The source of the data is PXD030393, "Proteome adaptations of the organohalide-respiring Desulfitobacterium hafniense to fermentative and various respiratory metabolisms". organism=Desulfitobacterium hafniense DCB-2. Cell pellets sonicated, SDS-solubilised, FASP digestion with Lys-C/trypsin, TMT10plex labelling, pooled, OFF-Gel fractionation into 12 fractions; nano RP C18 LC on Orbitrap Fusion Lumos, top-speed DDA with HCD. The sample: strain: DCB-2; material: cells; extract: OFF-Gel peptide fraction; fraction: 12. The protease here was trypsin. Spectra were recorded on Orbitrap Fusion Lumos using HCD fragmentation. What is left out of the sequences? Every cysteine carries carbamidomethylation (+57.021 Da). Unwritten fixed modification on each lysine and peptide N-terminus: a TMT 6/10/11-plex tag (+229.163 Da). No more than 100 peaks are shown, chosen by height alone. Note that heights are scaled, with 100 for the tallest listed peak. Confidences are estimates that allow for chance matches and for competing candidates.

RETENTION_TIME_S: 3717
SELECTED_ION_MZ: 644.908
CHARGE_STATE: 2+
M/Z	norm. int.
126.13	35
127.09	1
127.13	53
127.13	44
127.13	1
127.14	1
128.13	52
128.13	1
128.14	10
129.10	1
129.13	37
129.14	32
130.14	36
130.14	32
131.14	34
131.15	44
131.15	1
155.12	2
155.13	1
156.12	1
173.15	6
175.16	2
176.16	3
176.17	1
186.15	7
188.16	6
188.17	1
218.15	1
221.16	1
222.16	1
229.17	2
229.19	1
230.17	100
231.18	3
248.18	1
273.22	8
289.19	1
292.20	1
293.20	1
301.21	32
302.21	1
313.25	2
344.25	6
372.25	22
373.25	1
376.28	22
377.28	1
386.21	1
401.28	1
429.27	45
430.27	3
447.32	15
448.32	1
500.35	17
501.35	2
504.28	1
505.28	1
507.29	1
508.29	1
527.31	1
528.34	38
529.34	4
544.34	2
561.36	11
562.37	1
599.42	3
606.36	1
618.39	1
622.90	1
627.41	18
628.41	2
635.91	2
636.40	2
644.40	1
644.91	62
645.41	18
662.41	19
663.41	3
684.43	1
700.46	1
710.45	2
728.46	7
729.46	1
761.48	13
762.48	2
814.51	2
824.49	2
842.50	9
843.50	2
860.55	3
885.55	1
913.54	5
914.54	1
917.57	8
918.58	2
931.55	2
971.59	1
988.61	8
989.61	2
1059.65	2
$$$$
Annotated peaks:
| m/z | ion |
|---|---|
| 126.13 | reporter ion |
| 127.13 | reporter ion |
| 127.13 | reporter ion |
| 127.13 | reporter ion |
| 127.14 | reporter ion |
| 128.13 | reporter ion |
| 128.13 | reporter ion |
| 128.14 | reporter ion |
| 129.13 | reporter ion |
| 129.14 | reporter ion |
| 130.14 | reporter ion |
| 130.14 | reporter ion |
| 131.14 | reporter ion |
| 131.15 | reporter ion |
| 131.15 | reporter ion |
| 230.17 | tag ion |
| 231.18 | tag ion iso1 |
| 273.22 | a1 |
| 301.21 | b1 |
| 302.21 | b1 iso1 |
| 344.25 | a2 |
| 372.25 | b2 |
| 373.25 | b2 iso1 |
| 376.28 | y1 |
| 377.28 | y1 iso1 |
| 386.21 | internal-VTNA |
| 401.28 | a3 |
| 429.27 | b3 |
| 430.27 | b3 iso1 |
| 447.32 | y2 |
| 448.32 | y2 iso1 |
| 500.35 | a4 |
| 501.35 | a4 iso1 |
| 528.34 | b4 |
| 529.34 | b4 iso1 |
| 544.34 | y3-NH3 |
| 561.36 | y3 |
| 562.37 | y3 iso1 |
| 599.42 | a5 |
| 627.41 | b5 |
| 628.41 | b5 iso1 |
| 635.91 | precursor-H2O²⁺ |
| 636.40 | precursor-NH3²⁺ |
| 644.40 | y4-H2O |
| 644.91 | precursor²⁺ |
| 645.41 | precursor²⁺ iso1 |
| 662.41 | y4 |
| 663.41 | y4 iso1 |
| 700.46 | a6 |
| 710.45 | b6-H2O |
| 728.46 | b6 |
| 729.46 | b6 iso1 |
| 761.48 | y5 |
| 762.48 | y5 iso1 |
| 814.51 | a7 |
| 824.49 | b7-H2O |
| 842.50 | b7 |
| 843.50 | b7 iso1 |
| 860.55 | y6 |
| 885.55 | a8 |
| 913.54 | b8 |
| 914.54 | b8 iso1 |
| 917.57 | y7 |
| 918.58 | y7 iso1 |
| 971.59 | y8-NH3 |
| 988.61 | y8 |
| 989.61 | y8 iso1 |
Candidates:
- AAGVVTNAK | 99%
Mods: only the fixed ones | Molecular formula: C51[13C]8H103N13[15N]2O16 | Backbone bonds with an ion: 8 of 8 | Taxon: Desulfitobacterium hafniense